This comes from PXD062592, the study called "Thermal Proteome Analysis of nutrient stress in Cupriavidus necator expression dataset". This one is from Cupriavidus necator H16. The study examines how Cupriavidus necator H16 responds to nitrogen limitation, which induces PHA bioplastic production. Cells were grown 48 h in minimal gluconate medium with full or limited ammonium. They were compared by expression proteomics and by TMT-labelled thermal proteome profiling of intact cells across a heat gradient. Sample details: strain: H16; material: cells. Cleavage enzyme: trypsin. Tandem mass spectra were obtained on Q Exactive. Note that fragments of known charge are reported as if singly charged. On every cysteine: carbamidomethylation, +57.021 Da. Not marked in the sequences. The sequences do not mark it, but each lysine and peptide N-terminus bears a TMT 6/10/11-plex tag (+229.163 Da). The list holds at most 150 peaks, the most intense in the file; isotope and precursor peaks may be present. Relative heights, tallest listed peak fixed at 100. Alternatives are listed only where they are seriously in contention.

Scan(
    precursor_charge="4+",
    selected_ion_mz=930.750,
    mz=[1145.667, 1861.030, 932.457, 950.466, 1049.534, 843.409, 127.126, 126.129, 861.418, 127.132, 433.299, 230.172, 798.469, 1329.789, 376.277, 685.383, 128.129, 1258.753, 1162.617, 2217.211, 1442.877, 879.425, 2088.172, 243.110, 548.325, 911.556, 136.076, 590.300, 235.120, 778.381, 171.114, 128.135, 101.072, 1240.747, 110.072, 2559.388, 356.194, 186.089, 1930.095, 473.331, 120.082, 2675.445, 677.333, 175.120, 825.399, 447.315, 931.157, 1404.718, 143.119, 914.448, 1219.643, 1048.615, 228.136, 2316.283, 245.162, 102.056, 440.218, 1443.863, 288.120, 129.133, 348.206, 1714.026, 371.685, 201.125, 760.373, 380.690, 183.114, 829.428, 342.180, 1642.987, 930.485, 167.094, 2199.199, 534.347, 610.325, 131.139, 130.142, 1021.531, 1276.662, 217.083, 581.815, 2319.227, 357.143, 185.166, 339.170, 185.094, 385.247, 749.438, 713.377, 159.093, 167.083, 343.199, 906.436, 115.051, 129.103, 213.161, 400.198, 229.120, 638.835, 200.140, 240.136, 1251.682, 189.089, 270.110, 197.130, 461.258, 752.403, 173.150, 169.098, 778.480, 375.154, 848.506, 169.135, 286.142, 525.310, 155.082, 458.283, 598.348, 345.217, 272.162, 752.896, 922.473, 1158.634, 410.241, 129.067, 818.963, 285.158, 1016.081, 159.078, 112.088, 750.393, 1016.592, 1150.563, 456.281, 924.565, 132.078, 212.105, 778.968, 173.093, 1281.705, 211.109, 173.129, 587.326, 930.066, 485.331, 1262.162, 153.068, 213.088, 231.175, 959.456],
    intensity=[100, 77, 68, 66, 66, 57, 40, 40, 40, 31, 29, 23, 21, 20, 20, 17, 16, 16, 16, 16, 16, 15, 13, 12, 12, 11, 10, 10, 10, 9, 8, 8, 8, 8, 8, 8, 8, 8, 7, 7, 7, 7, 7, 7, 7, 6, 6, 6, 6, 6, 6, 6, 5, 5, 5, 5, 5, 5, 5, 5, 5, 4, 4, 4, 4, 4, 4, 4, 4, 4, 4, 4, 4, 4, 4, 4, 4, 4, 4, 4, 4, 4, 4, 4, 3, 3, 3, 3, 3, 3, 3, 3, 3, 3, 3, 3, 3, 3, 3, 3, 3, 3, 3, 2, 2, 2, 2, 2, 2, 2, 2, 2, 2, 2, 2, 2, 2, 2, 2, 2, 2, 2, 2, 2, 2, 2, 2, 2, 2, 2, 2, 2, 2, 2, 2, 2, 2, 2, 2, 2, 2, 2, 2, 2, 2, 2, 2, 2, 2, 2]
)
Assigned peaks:
mz,ion
101.072,immonium Q
102.056,immonium E
110.072,immonium H
115.051,int GG
126.129,tag reporter
127.126,tag reporter
127.132,tag reporter
128.129,tag reporter
128.135,tag reporter
129.133,tag reporter
130.142,tag reporter
131.139,tag reporter
143.119,int AV-CO
155.082,int TA-H2O
159.078,int GT
171.114,int AV
173.093,int TA
173.129,int SI-CO
183.114,int SI-H2O
185.166,int VL-CO
186.089,int GQ
189.089,int ST
200.140,int QV-CO
201.125,int SI
211.109,int VE-H2O
213.161,int VL
217.083,int SE
228.136,int QV
229.120,int VE
230.172,whole tag
231.175,whole tag 13C
235.120,int PH
243.110,int GGQ
270.110,int EGT-H2O
272.162,int TAV
285.158,int GQV
286.142,int VEG
288.120,int EGT
342.180,int GGQV
343.199,y4^2
348.206,int LPH
356.194,int LGGQ
375.154,int EGTS
376.277,y1
385.247,int TAVL
433.299,y2
456.281,y6^2
461.258,b3
548.325,y3
590.300,b4
598.348,int PHILH
677.333,b5
685.383,y4
713.377,int PHILHD
760.373,b6-H2O
778.381,b6
778.480,y12^2
798.469,y5
848.506,y14-H2O^2
861.418,b7-H2O
879.425,b7
911.556,y6
922.473,a8
932.457,b8-H2O
950.466,b8
1016.081,y17^2
1016.592,y17^2 13C
1048.615,y7
1049.534,b9
1145.667,y8
1158.634,y20^2
1162.617,b10
1219.643,b11
1240.747,y9-H2O
1258.753,y9
1276.662,b12
1329.789,y10
1404.718,b13
1442.877,y11
1642.987,y13
1714.026,y14
1930.095,y16
2088.172,y18
2199.199,y19-H2O
2217.211,y19
2316.283,y20
Suggested sequence: SGSESTTAVLGGQVEGTSEASIIALPHILHDGK [0.99]
PTMs: only the fixed ones; Molecular formula: C155[13C]8H269N41[15N]2O55; Calculated mass: 3718.9783 Da; Bond coverage: 29 of 32; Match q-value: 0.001; Neutral mass: 3718.971 Da